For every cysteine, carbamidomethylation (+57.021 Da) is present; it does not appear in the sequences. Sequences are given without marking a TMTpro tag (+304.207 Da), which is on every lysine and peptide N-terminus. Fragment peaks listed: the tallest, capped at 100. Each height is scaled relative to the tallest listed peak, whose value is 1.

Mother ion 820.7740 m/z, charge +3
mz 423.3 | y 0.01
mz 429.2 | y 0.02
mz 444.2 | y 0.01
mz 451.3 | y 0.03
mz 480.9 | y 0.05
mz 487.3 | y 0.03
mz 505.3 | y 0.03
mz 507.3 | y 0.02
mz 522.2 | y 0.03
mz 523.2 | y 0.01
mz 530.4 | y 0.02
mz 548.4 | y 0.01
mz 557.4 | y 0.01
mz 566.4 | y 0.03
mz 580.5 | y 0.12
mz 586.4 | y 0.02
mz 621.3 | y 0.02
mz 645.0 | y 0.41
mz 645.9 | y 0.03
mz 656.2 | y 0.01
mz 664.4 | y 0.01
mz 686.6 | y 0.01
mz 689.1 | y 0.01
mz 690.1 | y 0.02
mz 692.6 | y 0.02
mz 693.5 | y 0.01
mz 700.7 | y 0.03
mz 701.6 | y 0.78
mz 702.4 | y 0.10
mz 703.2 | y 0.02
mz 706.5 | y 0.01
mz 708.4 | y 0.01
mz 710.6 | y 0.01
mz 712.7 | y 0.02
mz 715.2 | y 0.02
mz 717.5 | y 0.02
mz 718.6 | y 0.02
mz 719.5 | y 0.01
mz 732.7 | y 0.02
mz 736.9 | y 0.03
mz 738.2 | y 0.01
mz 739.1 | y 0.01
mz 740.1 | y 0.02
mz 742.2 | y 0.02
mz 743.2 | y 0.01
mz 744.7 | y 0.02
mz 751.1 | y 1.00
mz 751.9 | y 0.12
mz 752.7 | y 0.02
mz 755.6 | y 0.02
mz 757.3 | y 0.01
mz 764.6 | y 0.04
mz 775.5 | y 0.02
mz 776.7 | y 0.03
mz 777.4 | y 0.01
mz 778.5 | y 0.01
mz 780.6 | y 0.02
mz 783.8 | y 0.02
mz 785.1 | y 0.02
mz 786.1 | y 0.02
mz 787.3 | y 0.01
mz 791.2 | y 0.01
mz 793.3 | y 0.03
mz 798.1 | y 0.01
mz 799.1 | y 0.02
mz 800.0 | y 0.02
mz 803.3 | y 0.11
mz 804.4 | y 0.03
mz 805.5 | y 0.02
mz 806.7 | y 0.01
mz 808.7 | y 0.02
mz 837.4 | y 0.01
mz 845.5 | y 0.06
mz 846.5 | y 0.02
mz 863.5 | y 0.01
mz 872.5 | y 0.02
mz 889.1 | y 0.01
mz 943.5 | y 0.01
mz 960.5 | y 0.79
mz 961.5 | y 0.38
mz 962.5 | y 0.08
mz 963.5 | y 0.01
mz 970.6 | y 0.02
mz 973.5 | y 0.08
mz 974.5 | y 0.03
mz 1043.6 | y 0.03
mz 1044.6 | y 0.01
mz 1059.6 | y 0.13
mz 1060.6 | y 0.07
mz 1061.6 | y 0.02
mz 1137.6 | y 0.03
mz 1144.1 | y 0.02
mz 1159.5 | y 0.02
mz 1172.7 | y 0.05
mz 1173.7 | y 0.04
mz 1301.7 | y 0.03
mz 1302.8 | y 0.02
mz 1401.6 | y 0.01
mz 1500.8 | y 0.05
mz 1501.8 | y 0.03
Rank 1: SDPLQQWELVPIEVFEAR [very high, 99%]
Mass error: -0.8 ppm | Intensity explained: 72% | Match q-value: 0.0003 | From protein: Myotubularin-related protein 5 (SBF1, O95248) | Location: 1341-1358 | Order not fixed by the main ion series: S1-D2, P3-L4, P11-E13, E16-R18
Fragment annotation:
- 480.9: y8(2+)
- 505.3: y4-NH3
- 507.3: b2
- 522.2: y4
- 523.2: y4+i
- 580.5: b7(2+)
- 621.3: y5
- 645.0: b8(2+)
- 701.6: b9(2+)
- 717.5: b4
- 751.1: b10(2+)
- 845.5: b5
- 960.5: y8
- 961.5: y8+i
- 973.5: b6
- 974.5: b6+i
- 1043.6: b15(2+)
- 1059.6: y9
- 1060.6: y9+i
- 1172.7: y10
- 1173.7: y10+i
- 1301.7: y11
- 1302.8: y11+i
- 1500.8: b10
- 1501.8: b10+i

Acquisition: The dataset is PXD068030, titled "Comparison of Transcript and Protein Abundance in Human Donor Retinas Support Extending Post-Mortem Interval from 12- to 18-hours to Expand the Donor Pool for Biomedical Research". The sample comes from Homo sapiens. The sample: material: retina (macular punch inferior to fovea); mixed in multiplex: post-mortem interval 12 h and 18 h, 7 donors; fraction: high pH fraction 26% acetonitrile. Digestion of the proteins employed trypsin. MS2 spectra: CID, acquired on Orbitrap Eclipse. MS2 resolution: low (0.5 m/z tolerance).